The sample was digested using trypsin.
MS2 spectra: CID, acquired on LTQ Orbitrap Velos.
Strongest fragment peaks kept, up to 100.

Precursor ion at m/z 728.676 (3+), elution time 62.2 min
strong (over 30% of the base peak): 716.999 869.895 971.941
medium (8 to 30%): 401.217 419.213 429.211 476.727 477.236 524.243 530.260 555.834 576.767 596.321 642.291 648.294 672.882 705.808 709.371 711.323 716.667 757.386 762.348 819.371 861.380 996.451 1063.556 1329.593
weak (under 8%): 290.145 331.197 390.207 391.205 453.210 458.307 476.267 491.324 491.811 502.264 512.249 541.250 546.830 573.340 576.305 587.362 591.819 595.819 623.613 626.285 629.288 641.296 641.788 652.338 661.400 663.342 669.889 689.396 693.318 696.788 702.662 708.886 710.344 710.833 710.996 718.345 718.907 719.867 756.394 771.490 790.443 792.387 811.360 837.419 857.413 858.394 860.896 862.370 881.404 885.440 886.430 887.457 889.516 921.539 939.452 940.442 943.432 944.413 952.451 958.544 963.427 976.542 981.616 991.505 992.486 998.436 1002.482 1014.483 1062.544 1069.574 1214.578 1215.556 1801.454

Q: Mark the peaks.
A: {"290.15": "y2 +DR", "453.21": "y3 +Y", "524.24": "y4 +A", "652.34": "y5 +K", "837.42": "y7 +GQ", "419.21": "y7(2+)", "952.45": "y8 +D", "476.73": "y8(2+)", "541.25": "y9(2+) +E", "576.77": "y10(2+) +A", "705.81": "y12(2+) +EE", "762.35": "y13(2+) +I", "819.37": "y14(2+) +N", "869.90": "y15(2+) +T", "943.43": "y16(2+) +F", "629.29": "y16(3+)", "971.94": "y17(2+) +G", "648.29": "y17(3+)", "860.90": "y15-18(2+)", "861.38": "y15-17(2+)", "963.43": "y17-17(2+)", "429.21": "b4-17", "530.26": "b5-17", "756.39": "b7-18", "757.39": "b7-17", "885.44": "b8-18", "886.43": "b8-17", "1014.48": "b9-18", "1214.58": "b11-18", "1215.56": "b11-17", "1329.59": "b12-18", "857.41": "b16-18(2+)", "996.45": "b18-18(2+)"}

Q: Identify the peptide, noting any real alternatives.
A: QIGFTNIEEAEDGQKAYDR
Chance of being right: 99%